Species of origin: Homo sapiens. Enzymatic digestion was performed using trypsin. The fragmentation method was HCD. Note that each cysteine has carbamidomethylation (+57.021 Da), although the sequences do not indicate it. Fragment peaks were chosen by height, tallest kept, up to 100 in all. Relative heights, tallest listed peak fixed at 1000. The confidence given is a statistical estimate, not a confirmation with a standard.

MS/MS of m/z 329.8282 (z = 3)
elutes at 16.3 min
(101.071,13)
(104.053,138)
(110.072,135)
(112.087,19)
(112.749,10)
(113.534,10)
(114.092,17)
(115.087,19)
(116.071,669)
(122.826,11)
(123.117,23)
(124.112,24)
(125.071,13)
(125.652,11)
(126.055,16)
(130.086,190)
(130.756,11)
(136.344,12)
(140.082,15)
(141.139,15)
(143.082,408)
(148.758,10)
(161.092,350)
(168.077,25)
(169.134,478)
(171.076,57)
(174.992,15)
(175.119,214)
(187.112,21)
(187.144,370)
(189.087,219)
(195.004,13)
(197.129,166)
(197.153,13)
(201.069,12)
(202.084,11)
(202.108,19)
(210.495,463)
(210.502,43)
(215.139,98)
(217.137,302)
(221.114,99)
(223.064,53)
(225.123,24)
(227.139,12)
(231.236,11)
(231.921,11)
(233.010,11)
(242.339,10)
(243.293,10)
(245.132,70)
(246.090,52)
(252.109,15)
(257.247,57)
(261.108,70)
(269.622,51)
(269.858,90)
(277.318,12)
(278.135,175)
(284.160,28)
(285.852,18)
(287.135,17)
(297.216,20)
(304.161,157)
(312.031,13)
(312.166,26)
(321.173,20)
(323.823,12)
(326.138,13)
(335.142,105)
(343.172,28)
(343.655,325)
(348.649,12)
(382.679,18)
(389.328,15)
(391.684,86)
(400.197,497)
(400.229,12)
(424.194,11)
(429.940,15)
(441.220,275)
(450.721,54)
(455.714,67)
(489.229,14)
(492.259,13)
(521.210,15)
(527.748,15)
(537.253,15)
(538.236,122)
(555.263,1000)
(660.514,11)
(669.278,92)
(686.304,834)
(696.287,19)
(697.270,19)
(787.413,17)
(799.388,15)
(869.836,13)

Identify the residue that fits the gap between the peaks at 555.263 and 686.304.
The two peaks differ by 131.041; this matches methionine (M), residue mass 131.040.

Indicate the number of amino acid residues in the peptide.
It has 8 residues.

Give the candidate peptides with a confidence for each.
* STLMNHER: 0.99

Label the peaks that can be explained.
104.053  immonium M
110.072  immonium H
112.087  immonium R-NH3
161.092  a2
171.076  b2-H2O
175.119  y1
187.144  int TL-CO
189.087  b2
197.129  int TL-H2O
215.139  int TL
217.137  int LM-CO
221.114  y3^2+
245.132  int LM
246.090  int MN
252.109  int NH
269.622  y4-NH3^2+
278.135  y4^2+
284.160  b3-H2O
287.135  y2-NH3
304.161  y2
323.823  precursor-H2O^3+
335.142  y5-NH3^2+
343.655  y5^2+
391.684  y6-NH3^2+
400.197  y6^2+
424.194  y3-NH3
441.220  y3
450.721  y7^2+
537.253  y4-H2O
538.236  y4-NH3
555.263  y4
669.278  y5-NH3
686.304  y5
799.388  y6

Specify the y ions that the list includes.
y1, y2, y3, y4, y5, y6 and y7.

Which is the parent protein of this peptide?
Zinc finger protein 250 (ZNF250, P15622), residues 408 to 415.

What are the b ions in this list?
b2.